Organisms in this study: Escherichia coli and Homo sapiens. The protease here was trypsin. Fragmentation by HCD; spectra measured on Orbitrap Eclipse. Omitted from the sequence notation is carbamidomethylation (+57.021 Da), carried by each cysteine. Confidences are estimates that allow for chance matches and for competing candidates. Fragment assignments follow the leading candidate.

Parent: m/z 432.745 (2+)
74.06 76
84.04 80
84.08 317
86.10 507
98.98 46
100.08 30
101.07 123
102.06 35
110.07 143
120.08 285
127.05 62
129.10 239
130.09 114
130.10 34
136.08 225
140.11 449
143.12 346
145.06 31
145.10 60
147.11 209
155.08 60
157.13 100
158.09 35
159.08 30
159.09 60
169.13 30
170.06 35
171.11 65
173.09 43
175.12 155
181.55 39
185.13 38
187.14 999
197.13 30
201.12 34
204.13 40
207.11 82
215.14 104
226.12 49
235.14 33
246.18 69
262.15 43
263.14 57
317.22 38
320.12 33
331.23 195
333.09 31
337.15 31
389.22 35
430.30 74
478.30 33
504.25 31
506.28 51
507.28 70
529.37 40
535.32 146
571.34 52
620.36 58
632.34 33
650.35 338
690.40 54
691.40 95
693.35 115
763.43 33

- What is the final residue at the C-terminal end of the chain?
  Lysine, K.

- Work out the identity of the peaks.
  a2 = 187.14, imm(L/I) = 86.10, y5 = 650.35, imm(K-NH3) = 84.08, imm(F) = 120.08, y1-H2O = 129.10, y1 = 147.11, y2 = 331.23, y4 = 535.32, y1-NH3 = 130.09, b2 = 215.14, a1 = 74.06, internal GFK[+56.0262] = 389.22, y6 = 763.43, y5-H2O = 632.34, internal DGF = 320.12, y3 = 478.30, internal DGFK[+56.0262] = 504.25, b2-H2O = 197.13

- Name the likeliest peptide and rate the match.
  TLDGFK[+56.0262]K
How sure: fairly high, 90%
Could also be: none found

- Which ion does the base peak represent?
  The annotation at m/z 187.14 is a2, which stands for the first 2 residues (TL), charge 1+, minus CO.

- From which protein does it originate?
  Protein disulfide-isomerase (P4HB, P07237, Homo sapiens), residues 462 to 468.